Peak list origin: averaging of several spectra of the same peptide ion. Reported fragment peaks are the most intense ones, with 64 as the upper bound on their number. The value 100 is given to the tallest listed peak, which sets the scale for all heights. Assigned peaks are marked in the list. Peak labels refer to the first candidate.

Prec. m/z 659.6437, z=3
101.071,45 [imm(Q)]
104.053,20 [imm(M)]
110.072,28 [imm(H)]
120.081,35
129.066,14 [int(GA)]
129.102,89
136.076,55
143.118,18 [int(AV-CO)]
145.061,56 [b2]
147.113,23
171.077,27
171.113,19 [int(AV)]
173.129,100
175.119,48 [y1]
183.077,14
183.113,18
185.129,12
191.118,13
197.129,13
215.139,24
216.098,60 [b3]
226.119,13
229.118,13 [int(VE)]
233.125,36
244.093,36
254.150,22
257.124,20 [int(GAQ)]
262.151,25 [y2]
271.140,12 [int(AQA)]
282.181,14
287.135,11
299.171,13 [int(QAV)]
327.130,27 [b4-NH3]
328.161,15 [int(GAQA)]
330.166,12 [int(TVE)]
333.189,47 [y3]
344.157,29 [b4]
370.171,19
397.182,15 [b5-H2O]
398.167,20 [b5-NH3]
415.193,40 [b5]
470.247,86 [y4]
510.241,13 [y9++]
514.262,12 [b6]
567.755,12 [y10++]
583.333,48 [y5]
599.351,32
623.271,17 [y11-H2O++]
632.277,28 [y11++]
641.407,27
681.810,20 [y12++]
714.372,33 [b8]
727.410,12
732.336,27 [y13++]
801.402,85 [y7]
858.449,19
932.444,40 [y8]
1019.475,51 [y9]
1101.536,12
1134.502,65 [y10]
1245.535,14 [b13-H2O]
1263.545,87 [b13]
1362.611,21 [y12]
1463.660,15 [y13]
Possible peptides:
1. SGAQAVTVEDSMSMIHASR [0.99]
Modifications: none; Calculated mass: 1975.9092 Da; Intensity explained: 65%; Order not fixed by the main ion series: S1-G2

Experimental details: Sampled organism(s): Escherichia coli. The fragments were produced by HCD.